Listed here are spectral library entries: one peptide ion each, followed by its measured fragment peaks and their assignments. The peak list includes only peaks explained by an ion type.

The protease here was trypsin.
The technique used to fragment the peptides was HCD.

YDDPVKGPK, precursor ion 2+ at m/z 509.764
	84.081	0.137 [imm. K-NH3]
	129.102	0.471 [y1-H2O]
	130.086	0.194 [y1-NH3]
	136.075	1.000 [imm. Y]
	147.112	0.224 [y1]
	244.166	0.269 [y2]
	251.102	0.288 [a2]
	279.097	0.338 [b2]
	301.187	0.173 [y3]
	313.207	0.197 [y6 2+]
	370.722	0.219 [y7 2+]
	394.126	0.197 [b3]
	429.281	0.100 [y4]
	501.251	0.132 [p-NH3 2+]
	625.404	0.791 [y6]
	740.428	0.412 [y7]
	855.455	0.488 [y8]
Probability correct: 0.99